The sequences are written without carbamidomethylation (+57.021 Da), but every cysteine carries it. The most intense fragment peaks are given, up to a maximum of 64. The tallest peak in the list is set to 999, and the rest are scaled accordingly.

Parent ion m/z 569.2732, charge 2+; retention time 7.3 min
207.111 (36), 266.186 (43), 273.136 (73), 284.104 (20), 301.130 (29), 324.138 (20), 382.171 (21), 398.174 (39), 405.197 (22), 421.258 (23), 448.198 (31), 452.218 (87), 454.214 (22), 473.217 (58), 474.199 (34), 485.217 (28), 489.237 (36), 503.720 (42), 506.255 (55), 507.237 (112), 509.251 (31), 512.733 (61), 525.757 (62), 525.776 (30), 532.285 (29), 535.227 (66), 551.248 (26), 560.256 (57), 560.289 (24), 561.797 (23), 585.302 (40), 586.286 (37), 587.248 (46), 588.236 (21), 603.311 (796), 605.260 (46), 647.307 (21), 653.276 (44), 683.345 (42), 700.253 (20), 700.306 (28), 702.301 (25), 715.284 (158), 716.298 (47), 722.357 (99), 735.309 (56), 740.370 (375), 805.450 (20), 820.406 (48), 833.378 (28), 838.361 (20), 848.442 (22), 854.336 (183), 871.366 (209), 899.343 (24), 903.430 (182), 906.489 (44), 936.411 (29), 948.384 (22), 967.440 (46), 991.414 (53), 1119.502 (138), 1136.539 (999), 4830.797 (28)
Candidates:
#1 SFYHPSNTGK, probability 0.99
Elemental formula: C51H72N14O16
Error: +6.0 ppm
Intensity explained: 41%
Bond coverage: 6 of 9
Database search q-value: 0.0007
Order not fixed by the main ion series: S6-G9
Marked peaks:
mz,ion
207.111,a2
398.174,b3
448.198,internal FYH
452.218,y8++
489.237,y5-NH3
506.255,y5
507.237,a4
525.757,y9++
535.227,b4
560.256,precursor-H2O++
585.302,y6-H2O
586.286,y6-NH3
603.311,y6
722.357,y7-H2O
740.370,y7
903.430,y8
991.414,b9

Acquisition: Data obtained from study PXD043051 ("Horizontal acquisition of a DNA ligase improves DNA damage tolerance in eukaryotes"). Species: Adineta vaga. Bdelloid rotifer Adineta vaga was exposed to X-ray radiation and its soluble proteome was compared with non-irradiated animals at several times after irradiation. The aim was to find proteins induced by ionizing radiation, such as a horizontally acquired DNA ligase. Recorded for this sample: material: whole animal soluble protein extract. Protease for the digest: trypsin. The data come from timsTOF Pro.